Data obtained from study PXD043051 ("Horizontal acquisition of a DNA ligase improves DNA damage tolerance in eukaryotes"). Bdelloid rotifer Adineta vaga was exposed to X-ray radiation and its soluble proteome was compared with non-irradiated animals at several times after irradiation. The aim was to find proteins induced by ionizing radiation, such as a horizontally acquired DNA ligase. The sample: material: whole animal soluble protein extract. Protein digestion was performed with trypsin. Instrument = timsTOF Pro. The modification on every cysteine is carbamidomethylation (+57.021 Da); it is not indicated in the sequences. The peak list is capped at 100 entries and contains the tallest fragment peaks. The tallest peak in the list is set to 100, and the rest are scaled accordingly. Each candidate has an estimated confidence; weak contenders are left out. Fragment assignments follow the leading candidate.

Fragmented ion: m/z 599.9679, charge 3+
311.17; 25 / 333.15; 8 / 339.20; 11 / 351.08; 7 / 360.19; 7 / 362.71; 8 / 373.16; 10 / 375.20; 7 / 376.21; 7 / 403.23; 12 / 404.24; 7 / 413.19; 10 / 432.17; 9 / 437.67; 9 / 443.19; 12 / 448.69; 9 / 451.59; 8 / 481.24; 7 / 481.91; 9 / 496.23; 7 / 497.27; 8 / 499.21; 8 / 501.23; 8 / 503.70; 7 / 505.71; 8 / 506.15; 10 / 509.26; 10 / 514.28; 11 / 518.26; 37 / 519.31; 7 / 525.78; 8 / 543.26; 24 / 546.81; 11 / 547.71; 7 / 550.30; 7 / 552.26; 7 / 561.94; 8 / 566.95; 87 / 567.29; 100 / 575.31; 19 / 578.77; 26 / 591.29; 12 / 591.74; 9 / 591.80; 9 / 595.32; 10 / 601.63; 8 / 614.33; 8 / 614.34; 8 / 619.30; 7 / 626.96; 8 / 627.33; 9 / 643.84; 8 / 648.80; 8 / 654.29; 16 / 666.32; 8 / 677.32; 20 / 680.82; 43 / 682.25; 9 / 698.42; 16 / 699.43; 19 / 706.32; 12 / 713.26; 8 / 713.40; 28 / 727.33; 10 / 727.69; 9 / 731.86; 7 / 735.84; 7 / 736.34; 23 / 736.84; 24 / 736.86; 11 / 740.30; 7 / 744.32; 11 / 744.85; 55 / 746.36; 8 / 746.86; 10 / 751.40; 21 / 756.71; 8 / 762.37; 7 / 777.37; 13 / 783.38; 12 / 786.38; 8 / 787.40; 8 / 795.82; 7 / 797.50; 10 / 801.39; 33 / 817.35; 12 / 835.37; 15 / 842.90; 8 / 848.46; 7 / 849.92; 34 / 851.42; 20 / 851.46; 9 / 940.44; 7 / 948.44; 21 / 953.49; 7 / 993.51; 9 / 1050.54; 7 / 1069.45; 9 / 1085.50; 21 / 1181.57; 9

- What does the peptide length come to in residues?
  17 residues in total.

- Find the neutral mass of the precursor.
  A neutral mass of 1796.882 Da follows from (m/z − 1.00728) × 3.

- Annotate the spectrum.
  403.23 is y4; 518.26 is y5 +N(deam); 706.32 is y7 +GM; 835.37 is y8 +E; 948.44 is y9 +L; 1085.50 is y10 +H; 543.26 is y10²⁺; 578.77 is y11²⁺ +A; 680.82 is y13²⁺ +GF; 744.85 is y14²⁺ +Q; 801.39 is y15²⁺ +L; 849.92 is y16²⁺ +P; 566.95 is y16³⁺; 713.40 is b7; 575.31 is b11²⁺; 762.37 is b15²⁺; 501.23 is y5-NH3; 817.35 is y8-H2O; 735.84 is y14-H2O²⁺; 736.34 is y14-NH3²⁺; 333.15 is int QGF; 339.20 is int PLQ; 413.19 is int GFAH; 614.33 is int PLQGFA; 567.29 is y16³⁺ isotope; 736.84 is y14-NH3²⁺ isotope

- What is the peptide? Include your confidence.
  {"VPLQGFAHLEGMN(deam)GAQK": 0.95}